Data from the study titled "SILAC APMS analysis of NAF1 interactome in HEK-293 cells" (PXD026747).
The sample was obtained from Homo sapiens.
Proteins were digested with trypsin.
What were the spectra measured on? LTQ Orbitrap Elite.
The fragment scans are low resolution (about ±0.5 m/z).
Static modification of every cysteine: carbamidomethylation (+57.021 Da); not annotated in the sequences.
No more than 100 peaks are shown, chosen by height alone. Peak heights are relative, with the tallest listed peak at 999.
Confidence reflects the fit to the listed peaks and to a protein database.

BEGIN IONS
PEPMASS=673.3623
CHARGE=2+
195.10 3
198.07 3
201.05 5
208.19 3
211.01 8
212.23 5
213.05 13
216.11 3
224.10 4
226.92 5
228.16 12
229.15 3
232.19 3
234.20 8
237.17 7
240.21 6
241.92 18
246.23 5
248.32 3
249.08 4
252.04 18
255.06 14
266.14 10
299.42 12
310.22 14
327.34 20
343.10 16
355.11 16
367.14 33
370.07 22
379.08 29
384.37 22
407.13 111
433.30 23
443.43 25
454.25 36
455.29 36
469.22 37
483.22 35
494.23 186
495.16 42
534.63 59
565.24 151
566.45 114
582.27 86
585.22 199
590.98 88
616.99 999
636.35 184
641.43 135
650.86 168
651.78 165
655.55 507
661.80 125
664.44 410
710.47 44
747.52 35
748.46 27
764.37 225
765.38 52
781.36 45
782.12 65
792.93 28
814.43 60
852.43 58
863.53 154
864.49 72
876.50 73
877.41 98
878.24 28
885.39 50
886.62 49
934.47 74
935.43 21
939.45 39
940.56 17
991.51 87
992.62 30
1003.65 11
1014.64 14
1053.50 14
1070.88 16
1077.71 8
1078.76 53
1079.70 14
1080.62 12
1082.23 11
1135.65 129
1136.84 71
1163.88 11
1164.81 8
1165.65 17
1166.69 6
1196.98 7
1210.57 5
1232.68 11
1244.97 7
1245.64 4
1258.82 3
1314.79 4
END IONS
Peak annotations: 407.13 y3, 494.23 y4, 565.24 y5, 636.35 y6, 764.37 y7, 863.53 y8, 934.47 y9, 991.51 y10, 1135.65 y12, 616.99 y13^2, 483.22 b6, 582.27 b7, 710.47 b8, 781.36 b9, 852.43 b10, 939.45 b11, 455.29 a6, 664.44 prec-H2O^2, 495.16 y4 iso1, 765.38 y7 iso1, 864.49 y8 iso1, 935.43 y9 iso1, 940.56 b11 iso1, 992.62 y10 iso1, 1136.84 y12 iso1
Best hit: LPGSGAVQAASPER(+6) (confidence 0.99)
Mods: a heavy SILAC label on R14 | Calculated mass: 1344.7093 Da | Intensity explained: 55% | Backbone bonds with an ion: 10 of 13 | Source protein: Threonylcarbamoyl-AMP synthase (YRDC, Q86U90) | Precursor neutral mass: 1344.710 Da | Order not fixed by the main ion series: G3-S4, P12-R14